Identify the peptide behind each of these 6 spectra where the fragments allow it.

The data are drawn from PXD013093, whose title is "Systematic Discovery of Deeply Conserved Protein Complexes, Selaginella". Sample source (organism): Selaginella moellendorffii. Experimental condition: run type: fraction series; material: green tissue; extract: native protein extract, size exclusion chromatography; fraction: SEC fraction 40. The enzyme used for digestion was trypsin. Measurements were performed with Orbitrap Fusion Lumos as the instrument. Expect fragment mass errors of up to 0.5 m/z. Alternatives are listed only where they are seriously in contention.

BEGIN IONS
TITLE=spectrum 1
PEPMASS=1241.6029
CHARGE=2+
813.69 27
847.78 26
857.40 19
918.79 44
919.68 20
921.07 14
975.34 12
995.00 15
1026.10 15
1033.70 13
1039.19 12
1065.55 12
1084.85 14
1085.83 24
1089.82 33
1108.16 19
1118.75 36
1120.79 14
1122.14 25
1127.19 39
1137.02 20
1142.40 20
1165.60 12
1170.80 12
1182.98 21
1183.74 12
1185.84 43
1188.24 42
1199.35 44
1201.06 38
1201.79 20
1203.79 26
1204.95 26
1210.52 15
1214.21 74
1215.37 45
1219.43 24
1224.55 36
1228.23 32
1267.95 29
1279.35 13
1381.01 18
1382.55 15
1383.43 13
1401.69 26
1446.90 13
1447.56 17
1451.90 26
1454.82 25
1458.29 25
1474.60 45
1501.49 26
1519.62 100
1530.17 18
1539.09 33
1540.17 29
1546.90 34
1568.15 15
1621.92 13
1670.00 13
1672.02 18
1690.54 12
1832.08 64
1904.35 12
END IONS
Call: NAWSVAAIMSAIM(+15.99)TTATIQDNEK, probability 0.90
Calculated monoisotopic mass: 2481.1880 Da | Cleavages seen: 8 of 22 | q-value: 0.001 | Precursor neutral mass: 2481.191 Da
Peak assignments: 813.69 b8, 847.78 y7, 918.79 y8, 919.68 y8 M+1, 1084.85 b11-18, 1085.83 b11-17, 1120.79 y10, 1267.95 y11, 1381.01 y12, 1446.90 b14-17, 1451.90 y13, 1539.09 y14, 1540.17 y14 M+1, 1670.00 y15

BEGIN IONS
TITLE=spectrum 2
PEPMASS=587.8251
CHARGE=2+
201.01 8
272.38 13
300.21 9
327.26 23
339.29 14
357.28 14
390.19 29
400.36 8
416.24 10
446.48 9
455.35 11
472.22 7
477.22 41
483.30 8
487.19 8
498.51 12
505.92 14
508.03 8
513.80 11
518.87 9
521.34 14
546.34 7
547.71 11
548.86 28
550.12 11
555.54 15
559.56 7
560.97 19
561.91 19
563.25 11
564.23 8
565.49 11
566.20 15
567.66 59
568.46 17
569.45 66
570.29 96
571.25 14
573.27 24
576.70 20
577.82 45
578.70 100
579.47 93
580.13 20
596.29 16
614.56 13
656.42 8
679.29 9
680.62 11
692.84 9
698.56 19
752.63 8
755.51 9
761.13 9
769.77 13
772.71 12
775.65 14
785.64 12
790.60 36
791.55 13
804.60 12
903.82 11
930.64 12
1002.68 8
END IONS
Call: AEAISLLSNTR, probability 0.98
Calculated monoisotopic mass: 1173.6354 Da | Cleavages seen: 5 of 10 | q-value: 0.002 | Precursor neutral mass: 1173.636 Da
Peak assignments: 201.01 b2, 357.28 a4, 390.19 y3, 472.22 b5, 477.22 y4, 578.70 p-18^2+, 698.56 b7, 785.64 b8, 790.60 y7, 791.55 y7 M+1

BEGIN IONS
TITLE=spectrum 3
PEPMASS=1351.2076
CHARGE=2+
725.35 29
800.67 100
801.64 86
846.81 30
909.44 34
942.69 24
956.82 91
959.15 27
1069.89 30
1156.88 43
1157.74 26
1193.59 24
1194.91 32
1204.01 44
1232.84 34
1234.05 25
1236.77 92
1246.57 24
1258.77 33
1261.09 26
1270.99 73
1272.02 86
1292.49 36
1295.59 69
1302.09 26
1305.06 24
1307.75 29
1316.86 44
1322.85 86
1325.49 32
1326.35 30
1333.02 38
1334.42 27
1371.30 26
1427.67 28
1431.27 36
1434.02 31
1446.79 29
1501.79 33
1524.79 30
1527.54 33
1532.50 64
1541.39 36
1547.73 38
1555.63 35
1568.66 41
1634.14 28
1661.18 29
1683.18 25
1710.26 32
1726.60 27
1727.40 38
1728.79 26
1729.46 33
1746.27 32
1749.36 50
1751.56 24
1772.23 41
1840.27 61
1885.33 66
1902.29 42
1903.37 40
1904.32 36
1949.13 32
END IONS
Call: SYGSIEILINNAGVNSIGVPDLEQAK, probability 0.90
Calculated monoisotopic mass: 2700.3970 Da | Cleavages seen: 7 of 25 | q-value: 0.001 | Precursor neutral mass: 2700.401 Da
Peak assignments: 800.67 y7, 956.82 y9, 1069.89 y10, 1156.88 y11, 1157.74 y11 M+1, 1270.99 y12, 1307.75 y25^2+, 1333.02 b13, 1746.27 b17, 1902.29 b19, 1903.37 b19 M+1

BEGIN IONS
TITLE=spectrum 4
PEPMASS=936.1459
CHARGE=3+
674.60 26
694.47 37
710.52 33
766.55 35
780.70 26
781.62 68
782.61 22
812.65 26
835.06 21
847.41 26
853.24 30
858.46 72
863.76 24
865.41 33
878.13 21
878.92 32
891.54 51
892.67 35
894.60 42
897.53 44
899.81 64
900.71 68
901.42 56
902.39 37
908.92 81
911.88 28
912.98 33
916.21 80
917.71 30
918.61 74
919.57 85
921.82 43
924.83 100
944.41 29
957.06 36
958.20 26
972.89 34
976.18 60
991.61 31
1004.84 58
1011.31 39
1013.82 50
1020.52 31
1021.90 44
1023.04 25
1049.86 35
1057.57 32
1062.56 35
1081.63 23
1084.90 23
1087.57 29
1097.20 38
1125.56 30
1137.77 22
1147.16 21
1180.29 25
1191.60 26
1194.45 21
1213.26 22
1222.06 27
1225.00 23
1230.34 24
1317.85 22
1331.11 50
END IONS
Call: IIMSAGVSAGIDSNLEVAALLADETM(+15.99)AK, probability 0.55
Precursor neutral mass: 2805.416 Da
Peak assignments: 710.52 y6, 865.41 b18^2+, 894.60 y8, 900.71 b19^2+, 957.06 b20^2+, 1013.82 b21^2+, 1087.57 a12, 1222.06 b25^2+, 1225.00 y25^2+, 1331.11 b27^2+

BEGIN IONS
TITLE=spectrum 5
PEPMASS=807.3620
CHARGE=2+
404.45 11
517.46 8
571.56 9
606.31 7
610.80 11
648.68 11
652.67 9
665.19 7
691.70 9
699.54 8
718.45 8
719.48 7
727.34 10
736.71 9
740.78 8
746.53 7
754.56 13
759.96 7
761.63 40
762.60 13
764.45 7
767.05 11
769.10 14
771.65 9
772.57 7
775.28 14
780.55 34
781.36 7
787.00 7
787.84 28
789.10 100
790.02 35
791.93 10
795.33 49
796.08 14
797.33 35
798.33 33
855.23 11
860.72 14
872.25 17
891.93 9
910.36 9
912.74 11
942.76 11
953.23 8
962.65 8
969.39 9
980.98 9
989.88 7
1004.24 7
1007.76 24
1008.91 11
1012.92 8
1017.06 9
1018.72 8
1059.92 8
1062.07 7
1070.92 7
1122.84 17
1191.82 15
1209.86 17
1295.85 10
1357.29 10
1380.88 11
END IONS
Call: SDDSSDFVDELGLSK, probability 0.99
Calculated monoisotopic mass: 1612.7104 Da | Cleavages seen: 8 of 14 | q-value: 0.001 | Precursor neutral mass: 1612.709 Da
Peak assignments: 404.45 y4, 517.46 y5, 754.56 b7, 761.63 y7, 762.60 y7 M+1, 860.72 y8, 989.88 y9-18, 1007.76 y9, 1008.91 y9 M+1, 1122.84 y10, 1191.82 y11-18, 1209.86 y11, 1380.88 b13

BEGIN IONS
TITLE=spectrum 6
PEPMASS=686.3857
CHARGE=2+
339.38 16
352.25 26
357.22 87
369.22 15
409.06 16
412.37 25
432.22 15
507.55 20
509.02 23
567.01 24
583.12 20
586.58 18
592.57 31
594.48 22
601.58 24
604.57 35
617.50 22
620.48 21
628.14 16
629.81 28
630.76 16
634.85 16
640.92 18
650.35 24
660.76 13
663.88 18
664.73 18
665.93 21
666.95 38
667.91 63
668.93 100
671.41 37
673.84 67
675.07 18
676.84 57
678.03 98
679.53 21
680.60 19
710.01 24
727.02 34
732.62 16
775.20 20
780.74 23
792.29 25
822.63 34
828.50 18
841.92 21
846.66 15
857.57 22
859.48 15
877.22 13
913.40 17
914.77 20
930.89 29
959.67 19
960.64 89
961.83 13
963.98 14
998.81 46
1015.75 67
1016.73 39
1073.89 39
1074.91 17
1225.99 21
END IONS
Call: LGQLNNDFLPLK, probability 0.99
Calculated monoisotopic mass: 1370.7558 Da | Cleavages seen: 7 of 11 | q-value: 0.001 | Precursor neutral mass: 1370.757 Da
Peak assignments: 339.38 y3-18, 357.22 y3, 412.37 b4, 601.58 y10^2+, 617.50 y5, 732.62 y6, 846.66 y7, 960.64 y8, 961.83 y8 M+1, 1015.75 b9, 1016.73 b9 M+1, 1073.89 y9, 1074.91 y9 M+1